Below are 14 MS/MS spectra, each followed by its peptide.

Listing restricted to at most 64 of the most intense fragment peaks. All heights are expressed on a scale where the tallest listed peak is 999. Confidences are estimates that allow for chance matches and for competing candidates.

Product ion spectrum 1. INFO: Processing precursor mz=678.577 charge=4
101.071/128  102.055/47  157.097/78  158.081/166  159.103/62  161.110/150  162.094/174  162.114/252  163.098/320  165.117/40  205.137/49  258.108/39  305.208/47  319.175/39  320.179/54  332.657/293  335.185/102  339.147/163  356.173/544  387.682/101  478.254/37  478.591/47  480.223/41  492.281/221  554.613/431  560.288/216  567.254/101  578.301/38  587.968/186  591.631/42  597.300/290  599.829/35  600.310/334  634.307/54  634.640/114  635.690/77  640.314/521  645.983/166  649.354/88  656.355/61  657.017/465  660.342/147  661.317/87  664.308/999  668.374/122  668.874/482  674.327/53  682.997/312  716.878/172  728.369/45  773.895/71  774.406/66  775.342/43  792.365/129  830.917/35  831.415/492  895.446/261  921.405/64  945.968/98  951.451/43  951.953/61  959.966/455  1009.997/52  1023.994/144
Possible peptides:
1) [+304.2054]-SRRPSPNFADNDQEQPSAM[+15.9949]SR picked at isotope +1 - 90%
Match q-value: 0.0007
Source protein: Uncharacterized protein (PTTT1_LOCUS19151, A0A8J9X2U3)
Labelled peaks: 101.071 [Imm-Q], 102.055 [Imm-E], 258.108 [int QE], 332.657 [y6++], 387.682 [y7-H2O++], 478.254 [b10+++], 478.591 [b10+++ isotope], 480.223 [y4], 554.613 [b12+++], 567.254 [y5], 597.300 [b13+++], 600.310 [y6-CH4SO], 640.314 [b14+++], 664.308 [y6], 682.997 [b15+++], 716.878 [b10++], 728.369 [y7-CH4SO], 773.895 [b11++], 775.342 [y7-NH3], 792.365 [y7], 831.415 [b12++], 895.446 [b13++], 921.405 [y8], 951.451 [b14-NH3++], 951.953 [b14-NH3++ isotope], 959.966 [b14++], 1023.994 [b15++]

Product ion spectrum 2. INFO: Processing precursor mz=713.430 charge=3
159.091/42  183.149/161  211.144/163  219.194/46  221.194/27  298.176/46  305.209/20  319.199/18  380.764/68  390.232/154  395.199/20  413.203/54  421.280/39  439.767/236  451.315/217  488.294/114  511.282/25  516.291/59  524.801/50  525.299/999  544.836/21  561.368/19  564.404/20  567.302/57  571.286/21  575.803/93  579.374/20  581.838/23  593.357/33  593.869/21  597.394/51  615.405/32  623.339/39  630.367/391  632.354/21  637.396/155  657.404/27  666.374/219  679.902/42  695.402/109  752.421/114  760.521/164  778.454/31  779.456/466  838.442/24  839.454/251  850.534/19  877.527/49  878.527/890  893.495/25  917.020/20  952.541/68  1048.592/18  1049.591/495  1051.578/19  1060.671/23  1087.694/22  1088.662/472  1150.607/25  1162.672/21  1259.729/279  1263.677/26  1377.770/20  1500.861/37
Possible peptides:
1) [+304.2054]-FDVLVPLPLSDWK[+304.2054] picked at isotope +1 - 99%
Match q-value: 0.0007
Source protein: Uncharacterized protein (PHATRDRAFT_48121, B7G621)
Labelled peaks: 159.091 [Imm-W], 183.149 [int PL-CO], 211.144 [int PL], 298.176 [int PLS], 305.209 [intact tag], 319.199 [y2++], 413.203 [int PLSD], 421.280 [int PLPL], 451.315 [y1], 516.291 [y6-H2O++], 525.299 [y6++], 567.302 [b2], 581.838 [y7++], 623.339 [int PLPLSD], 630.367 [y8++], 637.396 [y2], 666.374 [b3], 679.902 [y9++], 752.421 [y3], 779.456 [b4], 839.454 [y4], 850.534 [a5], 878.527 [b5], 952.541 [y5], 1049.591 [y6], 1060.671 [a7], 1088.662 [b7], 1162.672 [y7], 1259.729 [y8], 1500.861 [b11]

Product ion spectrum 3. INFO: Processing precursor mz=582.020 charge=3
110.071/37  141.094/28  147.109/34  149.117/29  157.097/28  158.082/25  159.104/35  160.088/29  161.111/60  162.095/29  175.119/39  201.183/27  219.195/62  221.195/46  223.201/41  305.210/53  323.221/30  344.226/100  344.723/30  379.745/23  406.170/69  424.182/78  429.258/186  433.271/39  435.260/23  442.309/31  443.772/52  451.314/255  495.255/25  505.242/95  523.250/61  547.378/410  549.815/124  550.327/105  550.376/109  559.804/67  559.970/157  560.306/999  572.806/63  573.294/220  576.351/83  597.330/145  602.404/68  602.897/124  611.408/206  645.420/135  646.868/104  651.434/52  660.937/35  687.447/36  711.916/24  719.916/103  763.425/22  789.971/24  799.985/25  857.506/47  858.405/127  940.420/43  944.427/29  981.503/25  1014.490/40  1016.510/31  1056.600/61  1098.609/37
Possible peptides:
1) [+304.2054]-QLVPDQAHVK[+304.2054] picked at isotope +1 - 99%
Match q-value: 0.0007
Source protein: biotin carboxylase (PTTT1_LOCUS32699, A0A8J9T785)
Labelled peaks: 110.071 [Imm-H], 305.210 [intact tag], 344.226 [y3++], 379.745 [y4++], 433.271 [b1], 435.260 [y5-NH3++], 443.772 [y5++], 451.314 [y1], 549.815 [y7++], 550.376 [y2], 597.330 [b8++], 645.420 [b3], 646.868 [b9++], 687.447 [y3], 857.506 [b5], 1056.600 [b7], 1098.609 [y7]

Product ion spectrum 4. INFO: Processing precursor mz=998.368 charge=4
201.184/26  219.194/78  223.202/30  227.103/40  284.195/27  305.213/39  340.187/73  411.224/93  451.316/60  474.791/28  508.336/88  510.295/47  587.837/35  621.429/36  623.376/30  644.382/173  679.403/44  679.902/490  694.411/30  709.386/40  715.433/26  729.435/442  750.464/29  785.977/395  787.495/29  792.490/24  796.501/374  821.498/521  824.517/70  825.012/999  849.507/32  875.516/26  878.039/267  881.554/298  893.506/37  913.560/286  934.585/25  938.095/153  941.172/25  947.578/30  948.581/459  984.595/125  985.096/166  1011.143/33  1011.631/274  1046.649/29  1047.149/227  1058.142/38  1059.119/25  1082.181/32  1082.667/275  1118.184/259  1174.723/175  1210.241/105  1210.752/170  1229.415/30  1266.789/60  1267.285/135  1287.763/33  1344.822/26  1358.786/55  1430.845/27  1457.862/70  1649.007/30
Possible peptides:
1) [+304.2054]-GLFGLGVPELAVIAIAAAFLLGPQK[+304.2054]LAELGK[+304.2054] picked at isotope +1 - 99%
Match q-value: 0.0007
Source protein: Twin-arginine translocase TatA/TatE family subunit (PTTT1_LOCUS39546, A0A8J9TU44)
Labelled peaks: 227.103 [int PE], 284.195 [int LAV], 305.213 [intact tag], 340.187 [int PEL], 411.224 [int PELA], 451.316 [y1], 508.336 [y2], 621.429 [y3], 623.376 [int PELAVI], 679.403 [b4], 715.433 [int GPQK[+304.2054]], 750.464 [y4], 787.495 [y9-H2O++], 792.490 [b5], 796.501 [y9++], 821.498 [y5], 825.012 [y10++], 849.507 [b6], 881.554 [y11++], 934.585 [y6], 938.095 [y12++], 948.581 [b7], 1011.631 [y13++], 1047.149 [y14++], 1082.667 [y15++], 1118.184 [y16++], 1174.723 [y17++], 1210.241 [y18++], 1210.752 [y18++ isotope], 1266.789 [y19++], 1267.285 [y19++ isotope], 1287.763 [b10], 1358.786 [b11], 1457.862 [b12], 1649.007 [y10]

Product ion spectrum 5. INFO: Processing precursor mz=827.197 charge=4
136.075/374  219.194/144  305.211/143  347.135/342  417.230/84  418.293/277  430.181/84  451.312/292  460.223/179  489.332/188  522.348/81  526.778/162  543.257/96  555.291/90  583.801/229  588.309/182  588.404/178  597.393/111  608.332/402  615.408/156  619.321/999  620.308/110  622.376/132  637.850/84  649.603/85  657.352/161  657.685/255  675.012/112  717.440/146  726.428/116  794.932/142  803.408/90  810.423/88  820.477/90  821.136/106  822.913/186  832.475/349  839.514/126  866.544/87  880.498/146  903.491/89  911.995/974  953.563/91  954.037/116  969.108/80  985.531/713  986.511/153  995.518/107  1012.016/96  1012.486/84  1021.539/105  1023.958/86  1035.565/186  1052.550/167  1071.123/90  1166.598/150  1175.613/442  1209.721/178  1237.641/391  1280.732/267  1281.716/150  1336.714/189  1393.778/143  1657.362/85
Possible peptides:
1) [+304.2054]-IAVEN[+0.9840]YGNAVFPNAM[+15.9949]IAGDVVITHLLSR - 95%
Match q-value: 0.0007
Source protein: Phosphoadenosine phosphosulphate reductase domain-containing protein (PHATR_25956, B5Y5U1)
Labelled peaks: 136.075 [Imm-Y], 305.211 [intact tag], 418.293 [b1], 489.332 [b2], 543.257 [int PNAM[+15.9949]I], 588.404 [b3], 608.332 [y17+++], 657.352 [y18+++], 657.685 [y18+++ isotope], 717.440 [b4], 726.428 [y6], 832.475 [b5], 839.514 [y7], 903.491 [y17-NH3++], 911.995 [y17++], 985.531 [y18++], 995.518 [b6], 1052.550 [b7], 1166.598 [b8], 1237.641 [b9], 1280.732 [y12], 1336.714 [b10]

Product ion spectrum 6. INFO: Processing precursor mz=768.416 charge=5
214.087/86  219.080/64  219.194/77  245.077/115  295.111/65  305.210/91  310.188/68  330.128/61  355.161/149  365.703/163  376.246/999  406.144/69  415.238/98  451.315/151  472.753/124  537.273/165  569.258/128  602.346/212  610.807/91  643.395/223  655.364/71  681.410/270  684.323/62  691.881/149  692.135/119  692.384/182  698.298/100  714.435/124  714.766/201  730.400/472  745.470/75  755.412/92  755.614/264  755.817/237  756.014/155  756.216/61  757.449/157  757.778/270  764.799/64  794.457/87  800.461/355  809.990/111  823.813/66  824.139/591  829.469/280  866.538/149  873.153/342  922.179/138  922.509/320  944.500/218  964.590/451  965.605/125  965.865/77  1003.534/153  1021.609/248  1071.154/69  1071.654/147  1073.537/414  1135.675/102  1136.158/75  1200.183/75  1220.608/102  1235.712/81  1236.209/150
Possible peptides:
1) [+304.2054]-APEQVDEFM[+15.9949]AEEVNPVLEQHK[+304.2054]DLLK[+304.2054] picked at isotope +1 - 98%
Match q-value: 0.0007
Source protein: Adenylosuccinate lyase (PHATRDRAFT_18087, B7FS29)
Labelled peaks: 219.080 [int M[+15.9949]A], 245.077 [int DE], 295.111 [int FM[+15.9949]], 305.210 [intact tag], 330.128 [int AEE], 355.161 [int PEQ], 376.246 [b1], 451.315 [y1], 569.258 [int PEQVD], 602.346 [b3], 643.395 [y11+++], 681.410 [y12+++], 698.298 [int PEQVDE], 714.435 [y13+++], 714.766 [y13+++ isotope], 730.400 [b4], 745.470 [y7++], 755.412 [prec-CH4SO^5], 755.614 [prec-CH4SO^5 isotope], 755.817 [prec-CH4SO^5 2nd isotope], 756.014 [prec-CH4SO^5 3rd isotope], 757.449 [y14+++], 757.778 [y14+++ isotope], 764.799 [prec-NH3^5], 800.461 [y15+++], 809.990 [y8++], 824.139 [y16+++], 829.469 [b5], 866.538 [y9++], 873.153 [y17+++], 922.179 [y18+++], 922.509 [y18+++ isotope], 944.500 [b6], 964.590 [y11++], 1003.534 [y20+++], 1021.609 [y12++], 1071.154 [y13++], 1071.654 [y13++ isotope], 1073.537 [b7], 1135.675 [y14++], 1200.183 [y15++], 1220.608 [b8], 1235.712 [y16++], 1236.209 [y16++ isotope]

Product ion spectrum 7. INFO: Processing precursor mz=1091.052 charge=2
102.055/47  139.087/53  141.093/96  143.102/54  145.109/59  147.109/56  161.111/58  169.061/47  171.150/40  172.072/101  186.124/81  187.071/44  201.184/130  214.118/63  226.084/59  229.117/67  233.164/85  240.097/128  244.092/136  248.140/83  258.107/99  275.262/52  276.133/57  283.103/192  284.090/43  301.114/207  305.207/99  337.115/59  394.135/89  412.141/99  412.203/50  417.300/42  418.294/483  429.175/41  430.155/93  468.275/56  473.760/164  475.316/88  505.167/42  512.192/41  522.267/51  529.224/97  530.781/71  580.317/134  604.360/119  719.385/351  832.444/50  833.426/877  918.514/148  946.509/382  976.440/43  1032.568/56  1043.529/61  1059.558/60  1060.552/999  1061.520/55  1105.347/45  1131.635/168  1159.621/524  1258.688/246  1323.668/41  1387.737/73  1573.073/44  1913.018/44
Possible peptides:
1) [+304.2054]-LGEDNINVVEGNEQFIS - 99%
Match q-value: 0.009
Source protein: Serine protease 1 (PRSS1, P00760)
Labelled peaks: 102.055 [Imm-E], 169.061 [int GE-H2O], 172.072 [int GN], 186.124 [int NV-CO], 187.071 [int GE], 214.118 [int NV], 229.117 [int VE], 240.097 [int EQ-H2O], 244.092 [int NE], 248.140 [int QF-CO], 258.107 [int EQ], 276.133 [int QF], 283.103 [int EGN-H2O], 301.114 [int EGN], 418.294 [b1], 430.155 [int EGNE], 475.316 [b2], 604.360 [b3], 719.385 [b4], 833.426 [b5], 918.514 [a6], 946.509 [b6], 1043.529 [b7-NH3], 1060.552 [b7], 1159.621 [b8], 1258.688 [b9], 1387.737 [b10]

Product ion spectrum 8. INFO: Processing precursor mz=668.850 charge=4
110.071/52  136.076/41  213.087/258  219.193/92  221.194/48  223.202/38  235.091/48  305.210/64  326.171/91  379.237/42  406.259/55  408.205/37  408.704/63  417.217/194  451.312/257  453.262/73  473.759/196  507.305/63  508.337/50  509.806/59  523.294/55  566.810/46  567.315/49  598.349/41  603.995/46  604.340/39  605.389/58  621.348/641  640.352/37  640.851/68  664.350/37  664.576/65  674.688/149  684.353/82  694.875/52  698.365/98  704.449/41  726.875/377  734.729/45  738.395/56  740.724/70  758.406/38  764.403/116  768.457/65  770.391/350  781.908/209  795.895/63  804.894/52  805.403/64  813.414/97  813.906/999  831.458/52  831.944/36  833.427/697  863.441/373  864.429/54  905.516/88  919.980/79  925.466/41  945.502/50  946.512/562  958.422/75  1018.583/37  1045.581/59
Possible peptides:
1) [+304.2054]-TTNPDLVSSGDFDLHVAM[+15.9949]K[+304.2054] picked at isotope +1 - 99%
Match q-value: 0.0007
Source protein: Uncharacterized protein (PTTT1_LOCUS9146, A0A8J9T0D8)
Labelled peaks: 110.071 [Imm-H], 213.087 [int PD], 305.210 [intact tag], 326.171 [int PDL], 406.259 [b1], 451.312 [y1], 453.262 [y5++], 507.305 [b2], 509.806 [y6++], 567.315 [y7++], 598.349 [y2], 605.389 [y3-CH4SO], 621.348 [b3], 640.851 [y8++], 664.350 [prec-NH3++++], 684.353 [y16+++], 694.875 [y10-CH4SO++], 698.365 [y9++], 726.875 [y10++], 738.395 [y11-CH4SO++], 768.457 [y4], 770.391 [y11++], 781.908 [y12-CH4SO++], 804.894 [y12-H2O++], 805.403 [y12-H2O++ isotope], 813.906 [y12++], 833.427 [b5], 863.441 [y13++], 905.516 [y5], 919.980 [y14++], 946.512 [b6], 1045.581 [b7]

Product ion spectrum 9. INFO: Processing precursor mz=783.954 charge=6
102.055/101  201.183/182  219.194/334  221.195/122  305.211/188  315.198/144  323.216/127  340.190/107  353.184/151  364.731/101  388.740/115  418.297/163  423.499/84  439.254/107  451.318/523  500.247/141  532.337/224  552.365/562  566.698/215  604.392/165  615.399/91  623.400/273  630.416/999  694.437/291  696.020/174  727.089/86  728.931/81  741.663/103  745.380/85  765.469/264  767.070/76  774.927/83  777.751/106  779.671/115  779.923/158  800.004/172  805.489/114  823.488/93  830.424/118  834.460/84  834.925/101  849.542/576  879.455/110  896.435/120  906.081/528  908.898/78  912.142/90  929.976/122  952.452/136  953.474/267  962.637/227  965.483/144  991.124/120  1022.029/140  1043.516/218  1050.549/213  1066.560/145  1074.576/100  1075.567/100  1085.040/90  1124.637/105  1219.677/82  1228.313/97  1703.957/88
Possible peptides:
1) [+304.2054]-LNPVVK[+304.2054]PLEVLLGQTITK[+304.2054]LDDC[+57.0215]M[+15.9949]GPDVEAATK[+304.2054] picked at isotope +1 - 85%
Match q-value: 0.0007
Source protein: Phosphoglycerate kinase (PGK2, Q9LLY5)
Labelled peaks: 102.055 [Imm-E], 305.211 [intact tag], 418.297 [b1], 439.254 [int PLEV], 451.318 [y1], 532.337 [b2], 552.365 [y2], 623.400 [y3], 630.416 [b6++], 694.437 [y4], 800.004 [b9++], 823.488 [y5], 849.542 [b10++], 906.081 [b11++], 991.124 [b13++]

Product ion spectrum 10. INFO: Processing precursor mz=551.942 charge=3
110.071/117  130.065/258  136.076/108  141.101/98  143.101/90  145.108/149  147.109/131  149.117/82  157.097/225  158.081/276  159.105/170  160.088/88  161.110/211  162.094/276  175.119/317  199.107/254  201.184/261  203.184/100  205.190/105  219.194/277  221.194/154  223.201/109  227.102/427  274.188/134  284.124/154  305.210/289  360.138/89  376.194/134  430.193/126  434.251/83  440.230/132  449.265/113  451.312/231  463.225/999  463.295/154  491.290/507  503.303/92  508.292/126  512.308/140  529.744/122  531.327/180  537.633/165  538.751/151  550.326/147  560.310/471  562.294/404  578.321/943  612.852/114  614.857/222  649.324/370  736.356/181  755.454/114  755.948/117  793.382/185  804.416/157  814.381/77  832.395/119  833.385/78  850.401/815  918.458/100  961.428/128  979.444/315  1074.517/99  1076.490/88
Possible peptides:
1) [+304.2054]-WSPQ[+0.9840]GGSSVSSNR - 98%
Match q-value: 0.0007
Source protein: Uncharacterized protein (PHATRDRAFT_49957, B7GCF7)
Labelled peaks: 175.119 [y1], 199.107 [int PQ[+0.9840]-CO], 227.102 [int PQ[+0.9840]], 284.124 [int PQ[+0.9840]G], 305.210 [intact tag], 376.194 [y3], 463.225 [y4], 463.295 [a1], 491.290 [b1], 529.744 [y11-H2O++], 538.751 [y11++], 550.326 [a2], 560.310 [b2-H2O], 562.294 [y5], 578.321 [b2], 649.324 [y6], 736.356 [y7], 793.382 [y8], 804.416 [b4], 832.395 [y9-H2O], 850.401 [y9], 918.458 [b6], 961.428 [y10-H2O], 979.444 [y10], 1074.517 [b8-H2O], 1076.490 [y11]

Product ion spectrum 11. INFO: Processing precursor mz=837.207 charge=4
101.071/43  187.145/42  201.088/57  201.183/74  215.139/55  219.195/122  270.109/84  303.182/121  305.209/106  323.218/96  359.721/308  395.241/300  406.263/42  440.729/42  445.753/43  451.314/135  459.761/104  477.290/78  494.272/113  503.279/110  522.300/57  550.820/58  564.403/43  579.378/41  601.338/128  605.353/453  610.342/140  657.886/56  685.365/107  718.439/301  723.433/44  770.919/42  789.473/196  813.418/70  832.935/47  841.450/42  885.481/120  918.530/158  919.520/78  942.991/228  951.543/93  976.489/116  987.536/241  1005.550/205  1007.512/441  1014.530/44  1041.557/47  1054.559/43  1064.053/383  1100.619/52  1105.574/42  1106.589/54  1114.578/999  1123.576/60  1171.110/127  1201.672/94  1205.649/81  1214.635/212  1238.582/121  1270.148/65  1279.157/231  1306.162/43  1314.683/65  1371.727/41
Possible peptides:
1) [+304.2054]-TAQLAQ[+0.9840]SITIEDVK[+304.2054]DFYQYFVTR - 99%
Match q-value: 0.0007
Source protein: SSD domain-containing protein (PTTT1_LOCUS11519, A0A8J9SRL6)
Labelled peaks: 101.071 [Imm-Q], 187.145 [int IT-CO], 201.088 [int AQ[+0.9840]], 215.139 [int IT], 406.263 [b1], 477.290 [b2], 522.300 [y4], 605.353 [b3], 685.365 [y5], 718.439 [b4], 789.473 [b5], 813.418 [y6], 832.935 [prec-NH3++++], 885.481 [y11++], 918.530 [b6], 942.991 [y12++], 976.489 [y7], 987.536 [b7-H2O], 1005.550 [b7], 1007.512 [y13++], 1064.053 [y14++], 1100.619 [b8-H2O], 1105.574 [y15-H2O++], 1114.578 [y15++], 1171.110 [y16++], 1201.672 [b9-H2O], 1205.649 [y17-H2O++], 1214.635 [y17++], 1238.582 [y9], 1270.148 [y18-H2O++], 1279.157 [y18++], 1306.162 [y19-NH3++], 1314.683 [y19++]

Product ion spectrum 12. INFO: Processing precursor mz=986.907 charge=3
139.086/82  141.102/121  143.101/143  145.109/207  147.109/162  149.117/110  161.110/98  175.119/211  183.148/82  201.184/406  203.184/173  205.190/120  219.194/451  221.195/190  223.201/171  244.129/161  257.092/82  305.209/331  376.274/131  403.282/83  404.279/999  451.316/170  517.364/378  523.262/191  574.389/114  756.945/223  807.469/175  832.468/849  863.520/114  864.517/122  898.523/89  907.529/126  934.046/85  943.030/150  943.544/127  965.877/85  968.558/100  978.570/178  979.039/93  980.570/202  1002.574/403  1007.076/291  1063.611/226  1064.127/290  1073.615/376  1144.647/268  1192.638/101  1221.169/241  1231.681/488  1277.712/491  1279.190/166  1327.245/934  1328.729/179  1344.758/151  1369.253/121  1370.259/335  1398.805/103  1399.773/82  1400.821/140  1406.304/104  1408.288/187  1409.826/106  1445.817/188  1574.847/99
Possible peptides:
1) [+304.2054]-VLGTFEK[+304.2054]ETLSAAGLPLVANYR picked at isotope +1 - 99%
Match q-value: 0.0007
Source protein: Uncharacterized protein (PTTT1_LOCUS10866, A0A8J9X0C9)
Labelled peaks: 175.119 [y1], 404.279 [b1], 517.364 [b2], 523.262 [y4], 574.389 [b3], 756.945 [b8++], 807.469 [b9++], 832.468 [y7], 898.523 [b11-H2O++], 907.529 [b11++], 934.046 [b12-H2O++], 978.570 [b13++], 980.570 [prec-H2O+++], 1002.574 [y9], 1007.076 [b14++], 1063.611 [b15++], 1073.615 [y10], 1144.647 [y11], 1221.169 [y20++], 1231.681 [y12], 1277.712 [y21++], 1344.758 [y13], 1445.817 [y14], 1574.847 [y15]

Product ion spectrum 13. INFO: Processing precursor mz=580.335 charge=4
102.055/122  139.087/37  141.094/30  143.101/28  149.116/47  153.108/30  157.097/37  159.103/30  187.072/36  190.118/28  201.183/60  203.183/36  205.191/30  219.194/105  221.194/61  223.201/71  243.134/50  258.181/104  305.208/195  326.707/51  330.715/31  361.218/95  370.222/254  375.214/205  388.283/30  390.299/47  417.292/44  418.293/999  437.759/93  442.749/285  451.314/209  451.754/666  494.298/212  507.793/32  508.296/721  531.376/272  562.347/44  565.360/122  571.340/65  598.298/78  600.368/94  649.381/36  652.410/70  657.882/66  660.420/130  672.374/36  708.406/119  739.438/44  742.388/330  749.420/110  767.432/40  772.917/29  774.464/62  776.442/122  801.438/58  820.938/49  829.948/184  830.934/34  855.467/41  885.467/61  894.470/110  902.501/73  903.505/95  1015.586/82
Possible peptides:
1) [+304.2054]-LLEGGETDK[+304.2054]W[+15.9949]NK[+304.2054] - 90%
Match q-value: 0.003
Source protein: Adenosylhomocysteinase (PHATRDRAFT_18319, B7FT14)
Labelled peaks: 102.055 [Imm-E], 390.299 [a1], 418.293 [b1], 451.314 [y1], 531.376 [b2], 565.360 [y2], 600.368 [y4++], 649.381 [int TDK[+304.2054]], 657.882 [y5++], 660.420 [b3], 708.406 [y6++], 749.420 [y3-H2O], 767.432 [y3], 774.464 [b5], 776.442 [b9++], 801.438 [y8++], 820.938 [y9-H2O++], 829.948 [y9++], 885.467 [y10-H2O++], 894.470 [y10++], 903.505 [b6]

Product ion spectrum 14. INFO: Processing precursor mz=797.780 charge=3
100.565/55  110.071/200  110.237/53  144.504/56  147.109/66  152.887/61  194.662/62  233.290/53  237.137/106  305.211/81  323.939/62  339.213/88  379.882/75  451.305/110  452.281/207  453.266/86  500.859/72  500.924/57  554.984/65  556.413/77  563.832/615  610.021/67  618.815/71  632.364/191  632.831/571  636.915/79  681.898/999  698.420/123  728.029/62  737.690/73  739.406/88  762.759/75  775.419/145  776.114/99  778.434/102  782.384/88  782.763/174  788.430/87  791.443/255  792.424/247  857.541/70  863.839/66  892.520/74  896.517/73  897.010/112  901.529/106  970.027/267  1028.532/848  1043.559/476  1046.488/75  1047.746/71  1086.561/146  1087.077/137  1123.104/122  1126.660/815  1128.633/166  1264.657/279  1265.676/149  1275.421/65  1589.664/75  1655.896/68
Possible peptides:
1) [+304.2054]-FFVSQDVHPQTIGLIQTR picked at isotope +1 - 90%
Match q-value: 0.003
Source protein: Glycine cleavage system P protein (GDCP, B7G5Z8)
Labelled peaks: 110.071 [Imm-H], 305.211 [intact tag], 452.281 [b1], 563.832 [y10++], 632.364 [y11++], 632.831 [b8++], 681.898 [y12++], 698.420 [b3], 739.406 [y13++], 791.443 [prec-H2O+++], 901.529 [y8], 970.027 [y17++], 1028.532 [b6], 1126.660 [y10], 1264.657 [b8]

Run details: Sample: Phaeodactylum tricornutum. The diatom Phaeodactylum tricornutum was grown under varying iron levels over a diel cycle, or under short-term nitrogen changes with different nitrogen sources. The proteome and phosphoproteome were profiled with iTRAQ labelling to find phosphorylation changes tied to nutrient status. Trypsin digestion, iTRAQ 8-plex labelling, fractionation, IMAC phosphopeptide enrichment for phospho runs, LC-MS/MS on LTQ Orbitrap Velos or Velos Pro. Proteolysis was carried out with trypsin. Instrument used: LTQ Orbitrap Velos.